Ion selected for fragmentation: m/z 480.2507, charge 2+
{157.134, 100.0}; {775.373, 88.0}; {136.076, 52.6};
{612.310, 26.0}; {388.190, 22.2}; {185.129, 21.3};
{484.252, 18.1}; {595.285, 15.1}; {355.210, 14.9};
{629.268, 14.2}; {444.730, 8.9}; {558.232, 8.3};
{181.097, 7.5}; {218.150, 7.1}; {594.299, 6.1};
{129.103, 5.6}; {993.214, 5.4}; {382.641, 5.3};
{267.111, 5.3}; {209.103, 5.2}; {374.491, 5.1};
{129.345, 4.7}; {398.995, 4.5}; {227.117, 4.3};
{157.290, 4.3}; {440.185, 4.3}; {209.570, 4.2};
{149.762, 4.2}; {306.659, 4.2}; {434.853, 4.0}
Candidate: ALYQEHAK (99%)
Modified residues: none
Chemical formula: C43H66N12O13
Error: -0.4 ppm
Share of listed intensity explained: 85%
Source protein: PAX3- and PAX7-binding protein 1 (PAXBP1, Q9Y5B6)
Order taken from the database: A7-K8
Marked peaks: y_1-H2O (129.103); imm(Y) (136.076); a_2 (157.134); b_2 (185.129); internal HA (209.103); y_2 (218.150); internal EH (267.111); y_5++ (306.659); y_3 (355.210); y_6++ (388.190); y_7++ (444.730); y_4 (484.252); internal YQEH (558.232); y_5-H2O (594.299); y_5-NH3 (595.285); y_5 (612.310); y_6 (775.373)

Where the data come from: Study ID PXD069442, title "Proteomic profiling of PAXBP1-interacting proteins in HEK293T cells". The sample is from Homo sapiens. The sample: strain: HEK293T; material: cells; extract: in-gel tryptic digest of gel slices. Digestion was done with trypsin. Recorded with HCD fragmentation (instrument: Orbitrap Fusion).